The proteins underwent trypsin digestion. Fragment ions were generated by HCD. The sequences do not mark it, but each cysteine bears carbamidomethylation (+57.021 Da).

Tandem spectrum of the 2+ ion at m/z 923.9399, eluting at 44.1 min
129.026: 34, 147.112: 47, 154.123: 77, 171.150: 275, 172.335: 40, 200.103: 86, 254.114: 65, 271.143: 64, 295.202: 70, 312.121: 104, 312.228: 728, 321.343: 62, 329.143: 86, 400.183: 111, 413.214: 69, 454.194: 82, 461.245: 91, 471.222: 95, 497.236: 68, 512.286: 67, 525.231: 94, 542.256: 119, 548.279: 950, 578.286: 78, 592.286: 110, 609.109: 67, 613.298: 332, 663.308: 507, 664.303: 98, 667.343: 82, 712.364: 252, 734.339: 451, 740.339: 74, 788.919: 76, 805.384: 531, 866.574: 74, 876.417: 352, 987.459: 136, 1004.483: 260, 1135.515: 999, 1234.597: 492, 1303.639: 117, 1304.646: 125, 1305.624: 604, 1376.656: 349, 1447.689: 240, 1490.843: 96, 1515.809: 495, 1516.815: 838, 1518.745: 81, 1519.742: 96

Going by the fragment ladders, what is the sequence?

The precursor's neutral mass is 1845.865 Da, given m/z 923.9399 and charge 2+.

y ladder, starting at 19.018 for water plus a proton, read from the C-terminus:
y? 461.245: +442.227 = unidentified residues
y? 548.279: +87.034 = S
y? 663.308: +115.029 = maybe D
y? 734.339: +71.031 = A
y? 805.384: +71.045 = A
y? 876.417: +71.033 = A
y? 1004.483: +128.066 = Q
y? 1135.515: +131.032 = M
y? 1234.597: +99.082 = V
y? 1305.624: +71.027 = A
y? 1376.656: +71.032 = A
y? 1447.689: +71.033 = A
y? 1518.745: +71.056 = A
Between the last y ion and the whole peptide (MH+): 328.13 = unidentified residues

Series: b; read from: N-terminus; start: a proton (1.007):
b2 200.103: +199.096 = tentatively A + Q, order unknown
b3 329.143: +129.040 = E
b4 400.183: +71.040 = A
b5 471.222: +71.039 = A
b6 542.256: +71.034 = A
b7 613.298: +71.042 = A
b8 712.364: +99.066 = V

Partial sequence: [199.096]EAAAAVMQAAA[115.029]S[442.227].

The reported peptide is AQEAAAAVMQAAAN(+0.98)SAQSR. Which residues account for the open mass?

The gap of 199.096 is AQ, calculated 199.096.
The gap of 115.029 is N(+0.98), calculated 115.027.
The gap of 442.227 is AQSR, calculated 442.229.
The whole peptide comes to 1845.864 Da, against 1845.865 measured.

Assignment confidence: high
Fragment ions: y4 = 461.245; y5 = 548.279; y6 = 663.308; y7 = 734.339; y8 = 805.384; y9 = 876.417; y10 = 1004.483; y11 = 1135.515; y12 = 1234.597; y13 = 1305.624; y14 = 1376.656; y15 = 1447.689; y16 = 1518.745; b2 = 200.103; b3 = 329.143; b4 = 400.183; b5 = 471.222; b6 = 542.256; b7 = 613.298; b8 = 712.364; y10-17 = 987.459; b3-17 = 312.121; b5-17 = 454.194; b6-17 = 525.231; y16 iso1 = 1519.742